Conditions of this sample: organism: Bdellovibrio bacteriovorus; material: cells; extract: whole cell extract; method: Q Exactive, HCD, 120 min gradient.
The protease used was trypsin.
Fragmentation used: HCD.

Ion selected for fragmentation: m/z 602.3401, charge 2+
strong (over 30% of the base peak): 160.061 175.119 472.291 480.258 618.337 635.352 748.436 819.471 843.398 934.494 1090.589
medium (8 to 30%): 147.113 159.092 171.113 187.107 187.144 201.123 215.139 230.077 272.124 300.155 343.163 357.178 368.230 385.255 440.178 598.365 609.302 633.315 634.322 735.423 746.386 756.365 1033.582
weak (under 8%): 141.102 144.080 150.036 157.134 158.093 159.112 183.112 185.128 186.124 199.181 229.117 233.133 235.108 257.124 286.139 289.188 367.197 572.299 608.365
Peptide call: IGVDALYSPIR
Conf.: 99%
Elemental formula: C55H90N14O16
Theoretical neutral mass: 1202.6659 Da
Mass error: -0.2 ppm
Cleavages seen: 9 of 10
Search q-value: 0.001
From protein: DNA-directed RNA polymerase subunit alpha (rpoA, Q6MJ36)
Protein positions: 172-182
Taxon: Bdellovibrio bacteriovorus
Precursor neutral mass: 1202.666 Da
Ion assignments:
m/z 934.49: y8
m/z 635.35: y5
m/z 1090.59: y10
m/z 819.47: y7
m/z 748.44: y6
m/z 175.12: y1
m/z 472.29: y4
m/z 171.11: b2
m/z 368.23: y3-17
m/z 272.12: int. GVD
m/z 343.16: int. GVDA
m/z 300.16: int. DAL
m/z 385.26: y3
m/z 157.13: int. AL-28
m/z 367.20: b4-18
m/z 286.14: int. VDA
m/z 185.13: int. AL
m/z 158.09: y1-17